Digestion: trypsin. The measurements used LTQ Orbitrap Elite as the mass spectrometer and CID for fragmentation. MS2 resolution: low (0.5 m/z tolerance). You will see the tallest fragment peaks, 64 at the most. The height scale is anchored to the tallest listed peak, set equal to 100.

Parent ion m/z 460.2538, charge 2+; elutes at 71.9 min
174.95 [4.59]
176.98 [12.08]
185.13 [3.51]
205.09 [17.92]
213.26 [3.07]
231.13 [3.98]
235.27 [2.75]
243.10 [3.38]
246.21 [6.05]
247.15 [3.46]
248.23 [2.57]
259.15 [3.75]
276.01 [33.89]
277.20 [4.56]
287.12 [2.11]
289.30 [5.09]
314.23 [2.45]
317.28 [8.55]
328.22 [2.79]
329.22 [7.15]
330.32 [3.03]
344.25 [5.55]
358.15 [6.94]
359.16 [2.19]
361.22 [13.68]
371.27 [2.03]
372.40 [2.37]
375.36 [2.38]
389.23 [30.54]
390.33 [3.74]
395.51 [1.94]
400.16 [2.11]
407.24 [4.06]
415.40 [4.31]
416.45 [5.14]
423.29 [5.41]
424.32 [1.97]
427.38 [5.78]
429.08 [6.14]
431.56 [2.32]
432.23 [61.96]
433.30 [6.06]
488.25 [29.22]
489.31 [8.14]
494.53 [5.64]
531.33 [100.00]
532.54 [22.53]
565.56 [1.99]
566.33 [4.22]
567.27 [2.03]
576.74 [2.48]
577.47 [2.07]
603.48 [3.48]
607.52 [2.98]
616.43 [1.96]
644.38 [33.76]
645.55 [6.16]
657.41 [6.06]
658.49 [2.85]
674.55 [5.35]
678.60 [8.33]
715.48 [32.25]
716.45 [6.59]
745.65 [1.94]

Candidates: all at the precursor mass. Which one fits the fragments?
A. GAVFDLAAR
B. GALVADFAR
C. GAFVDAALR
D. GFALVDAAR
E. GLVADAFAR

Choice D (GFALVDAAR). Matched ions (b and y): 8 for A, 6 for B, 7 for C, 16 for D and 6 for E.

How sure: 99%
Peak assignments:
y2: 246.21
y3: 317.28
y4: 432.23
y5: 531.33
y6: 644.38
y7: 715.48
b2: 205.09
b3: 276.01
b4: 389.23
b5: 488.25
b4-H2O: 371.27
a2: 176.98
a4: 361.22
b4 isotope: 390.33
y4 isotope: 433.30
b5 isotope: 489.31
y6 isotope: 645.55
y7 isotope: 716.45